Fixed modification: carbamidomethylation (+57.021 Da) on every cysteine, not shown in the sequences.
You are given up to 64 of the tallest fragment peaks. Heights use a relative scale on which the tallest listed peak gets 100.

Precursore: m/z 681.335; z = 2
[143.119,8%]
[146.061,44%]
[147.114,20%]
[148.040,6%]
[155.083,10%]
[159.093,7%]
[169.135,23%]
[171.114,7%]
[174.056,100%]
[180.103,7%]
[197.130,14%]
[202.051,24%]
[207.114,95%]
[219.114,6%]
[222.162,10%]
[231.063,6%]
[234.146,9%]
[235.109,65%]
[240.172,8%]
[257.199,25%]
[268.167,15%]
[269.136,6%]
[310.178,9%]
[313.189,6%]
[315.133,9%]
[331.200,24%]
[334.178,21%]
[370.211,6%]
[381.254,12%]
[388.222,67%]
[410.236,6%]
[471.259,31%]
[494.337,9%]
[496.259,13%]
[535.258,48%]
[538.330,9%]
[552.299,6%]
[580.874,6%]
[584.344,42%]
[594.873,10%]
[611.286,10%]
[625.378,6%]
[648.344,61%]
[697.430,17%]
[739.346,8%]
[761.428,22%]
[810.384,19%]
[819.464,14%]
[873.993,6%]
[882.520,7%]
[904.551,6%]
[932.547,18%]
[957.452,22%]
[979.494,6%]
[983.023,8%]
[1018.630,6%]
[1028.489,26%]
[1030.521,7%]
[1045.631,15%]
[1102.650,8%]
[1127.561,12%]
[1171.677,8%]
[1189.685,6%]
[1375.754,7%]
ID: SFVAFAQDWYK
Confidence: 0.99
Monoisotopic mass: 1360.6452 Da
Intensity explained: 28%
Backbone bonds with an ion: 9 of 10
Protein: RNase H type-1 domain-containing protein (A0A8R2QTS7)
Location: 681-691
Precursor neutral mass: 1360.655 Da
Residues whose order the peaks leave open: S1-F2
Peak labels: 147.114 -> y1 | 159.093 -> imm. W | 207.114 -> a2 | 235.109 -> b2 | 310.178 -> y2 | 315.133 -> internal AQD | 334.178 -> b3 | 496.259 -> y3 | 611.286 -> y4 | 739.346 -> y5 | 810.384 -> y6 | 957.452 -> y7 | 1028.489 -> y8 | 1127.561 -> y9

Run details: Biological source: Bombyx mori. Recorded for this sample: material: whole animal; time: egg, freshly laid (white); stage: egg. The enzyme used for digestion was trypsin. Spectra were recorded on Orbitrap Exploris 480 using HCD fragmentation.